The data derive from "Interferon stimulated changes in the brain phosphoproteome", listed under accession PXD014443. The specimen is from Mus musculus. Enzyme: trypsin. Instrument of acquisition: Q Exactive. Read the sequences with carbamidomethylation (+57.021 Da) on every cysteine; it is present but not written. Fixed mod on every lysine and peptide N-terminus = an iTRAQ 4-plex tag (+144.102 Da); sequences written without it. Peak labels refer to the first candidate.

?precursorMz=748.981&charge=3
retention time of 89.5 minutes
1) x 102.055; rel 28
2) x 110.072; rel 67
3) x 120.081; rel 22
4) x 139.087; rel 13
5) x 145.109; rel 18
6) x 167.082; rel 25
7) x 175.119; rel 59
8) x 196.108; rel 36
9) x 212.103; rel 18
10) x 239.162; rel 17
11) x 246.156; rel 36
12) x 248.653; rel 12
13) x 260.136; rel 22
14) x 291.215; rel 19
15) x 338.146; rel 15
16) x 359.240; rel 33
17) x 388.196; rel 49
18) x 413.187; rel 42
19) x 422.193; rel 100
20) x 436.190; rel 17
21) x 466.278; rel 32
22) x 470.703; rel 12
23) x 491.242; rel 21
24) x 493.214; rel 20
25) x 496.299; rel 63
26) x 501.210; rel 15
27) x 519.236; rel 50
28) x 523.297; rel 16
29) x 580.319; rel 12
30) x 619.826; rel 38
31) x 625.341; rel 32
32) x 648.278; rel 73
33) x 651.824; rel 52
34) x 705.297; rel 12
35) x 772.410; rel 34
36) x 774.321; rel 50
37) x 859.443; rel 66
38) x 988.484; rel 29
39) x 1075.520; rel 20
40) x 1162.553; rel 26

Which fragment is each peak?
| m/z | ion |
|---|---|
| 102.055 | immonium E |
| 110.072 | immonium H |
| 120.081 | immonium F |
| 145.109 | whole tag |
| 175.119 | y1 |
| 212.103 | int PN |
| 246.156 | y2 |
| 248.653 | y4^2 |
| 260.136 | b1 |
| 359.240 | y3 |
| 388.196 | b2 |
| 491.242 | a3 |
| 496.299 | y4 |
| 501.210 | int SFEH |
| 519.236 | b3 |
| 625.341 | y5 |
| 648.278 | b4 |
| 705.297 | b5 |
| 772.410 | y6 |
| 774.321 | b6-98 |
| 859.443 | y7 |
| 988.484 | y8 |
| 1075.520 | y9 |
| 1162.553 | y10 |

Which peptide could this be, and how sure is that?
DQMEGS(+79.97)PNSSESFEHIAR - 99%

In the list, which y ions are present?
y1, y2, y3, y4, y5, y6, y7, y8, y9 and y10.

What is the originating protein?
Protein PRRC2C (Prrc2c, Q3TLH4), residues 750 to 767.